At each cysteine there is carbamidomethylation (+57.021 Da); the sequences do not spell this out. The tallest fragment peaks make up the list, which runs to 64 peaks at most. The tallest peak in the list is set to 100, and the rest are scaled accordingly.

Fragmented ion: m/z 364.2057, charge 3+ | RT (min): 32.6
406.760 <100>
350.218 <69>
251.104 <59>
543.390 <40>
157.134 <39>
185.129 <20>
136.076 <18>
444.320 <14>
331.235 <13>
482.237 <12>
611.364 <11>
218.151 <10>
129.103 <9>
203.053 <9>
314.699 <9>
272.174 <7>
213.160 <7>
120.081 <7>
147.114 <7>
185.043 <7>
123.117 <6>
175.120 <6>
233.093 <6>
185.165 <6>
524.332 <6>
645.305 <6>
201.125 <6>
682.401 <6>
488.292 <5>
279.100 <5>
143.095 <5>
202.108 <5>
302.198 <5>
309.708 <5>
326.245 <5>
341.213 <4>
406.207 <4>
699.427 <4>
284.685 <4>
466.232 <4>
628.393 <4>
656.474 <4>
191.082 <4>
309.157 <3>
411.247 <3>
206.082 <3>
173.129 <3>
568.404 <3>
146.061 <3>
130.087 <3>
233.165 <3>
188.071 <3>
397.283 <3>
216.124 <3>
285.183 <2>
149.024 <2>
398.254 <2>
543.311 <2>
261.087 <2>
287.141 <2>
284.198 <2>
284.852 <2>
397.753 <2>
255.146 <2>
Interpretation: DYLASLRPR, probability 99%
PTMs: none
Elemental formula: C48H79N15O14
Precursor error: +2.0 ppm
Protein: N-acetylglutamate synthase, mitochondrial (NAGS, Q8N159)
Protein's organism: Homo sapiens
Peak assignments: 136.076 imm Y, 157.134 int(LA-CO), 173.129 int(SL-CO), 175.120 y1, 185.129 int(LA), 201.125 int(SL), 251.104 a2, 255.146 y2-NH3, 261.087 b2-H2O, 272.174 y2, 279.100 b2, 314.699 y5++, 341.213 y6-H2O++, 350.218 y6++, 397.753 y7-H2O++, 406.760 y7++, 411.247 y3-NH3, 488.292 y8++, 524.332 y4-NH3, 611.364 y5-NH3, 628.393 y5, 682.401 y6-NH3, 699.427 y6

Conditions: Species of origin: Homo sapiens. Fragmentation | HCD.